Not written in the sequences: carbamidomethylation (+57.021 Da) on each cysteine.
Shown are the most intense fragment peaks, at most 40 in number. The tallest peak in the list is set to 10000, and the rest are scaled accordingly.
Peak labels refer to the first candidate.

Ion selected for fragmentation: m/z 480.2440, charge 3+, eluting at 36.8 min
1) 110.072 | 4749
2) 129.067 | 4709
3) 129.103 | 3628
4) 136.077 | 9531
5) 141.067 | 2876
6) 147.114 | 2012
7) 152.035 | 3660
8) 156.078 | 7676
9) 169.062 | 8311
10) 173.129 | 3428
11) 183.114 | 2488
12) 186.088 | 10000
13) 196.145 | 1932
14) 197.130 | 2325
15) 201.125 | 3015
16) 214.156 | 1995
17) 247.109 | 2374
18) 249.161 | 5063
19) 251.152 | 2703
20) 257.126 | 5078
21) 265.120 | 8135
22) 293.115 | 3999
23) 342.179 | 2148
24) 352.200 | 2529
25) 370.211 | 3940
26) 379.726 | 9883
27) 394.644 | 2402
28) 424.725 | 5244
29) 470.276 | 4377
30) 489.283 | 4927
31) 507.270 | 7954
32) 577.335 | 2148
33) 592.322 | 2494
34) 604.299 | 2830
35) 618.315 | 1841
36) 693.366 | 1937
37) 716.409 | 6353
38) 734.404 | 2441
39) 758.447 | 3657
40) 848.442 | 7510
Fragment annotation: 186.088 -> b2, 136.077 -> Imm-Y, 169.062 -> b2-NH3, 265.120 -> internal-EY-CO, 507.270 -> y4, 156.078 -> y1, 848.442 -> y7, 424.725 -> y7²⁺, 257.126 -> y2, 110.072 -> Imm-H, 129.067 -> y2²⁺, 293.115 -> internal-EY, 370.211 -> y3, 251.152 -> internal-IH, 352.200 -> y3-H2O, 734.404 -> y6, 342.179 -> internal-INN, 618.315 -> y10-H2O²⁺
Possible identities: {"GQEYINNIHLTH": "99%"}
Formula: C63H95N19O20
Monoisotopic mass: 1437.7001 Da
Mass error: +7.0 ppm
Source protein: E3 ubiquitin-protein ligase XIAP (XIAP, P98170)
Neutral mass: 1437.710 Da
Residues the ladder does not order: G1-Q2, E3-I5, N7-I8

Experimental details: The sample was obtained from Homo sapiens. These are HCD spectra.